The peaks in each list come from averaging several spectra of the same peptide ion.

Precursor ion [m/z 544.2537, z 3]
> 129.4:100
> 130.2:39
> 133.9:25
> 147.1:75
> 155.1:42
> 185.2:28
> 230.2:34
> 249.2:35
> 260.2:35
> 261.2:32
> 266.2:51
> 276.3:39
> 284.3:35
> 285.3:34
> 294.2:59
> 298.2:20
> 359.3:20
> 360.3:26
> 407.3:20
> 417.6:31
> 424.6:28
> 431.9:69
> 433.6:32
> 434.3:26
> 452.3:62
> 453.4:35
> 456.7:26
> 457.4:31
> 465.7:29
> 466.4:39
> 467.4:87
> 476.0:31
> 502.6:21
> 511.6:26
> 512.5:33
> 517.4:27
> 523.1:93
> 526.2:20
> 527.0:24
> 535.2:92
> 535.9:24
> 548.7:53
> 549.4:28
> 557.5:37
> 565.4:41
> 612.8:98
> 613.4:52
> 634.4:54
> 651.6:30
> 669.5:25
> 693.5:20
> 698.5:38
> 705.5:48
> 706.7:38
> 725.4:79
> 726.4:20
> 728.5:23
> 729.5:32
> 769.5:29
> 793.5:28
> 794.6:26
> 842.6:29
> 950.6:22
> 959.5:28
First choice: HQADIC[Carbamidomethyl]HAYQIM[Oxidation]K 99%
PTMs: carbamidomethylation on C6 and oxidation on M12 | Formula: C69H107N21O21S2 | Matched intensity: 38% | Backbone bonds with an ion: 10 of 12
Identified fragments:
147.1,y1
294.2,y2
407.3,y3
535.2,y4
698.5,y5
769.5,y6
266.2,b2
133.9,b2²⁺
452.3,b4
565.4,b5
725.4,b6
431.9,b7²⁺
467.4,b8²⁺
548.7,b9²⁺
612.8,b10²⁺
669.5,b11²⁺
517.4,y4-H2O
726.4,b6 M+1

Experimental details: Origin (species): Zea mays. Fragmented by HCD. Low-resolution MS/MS; allow 0.5 m/z on fragment masses.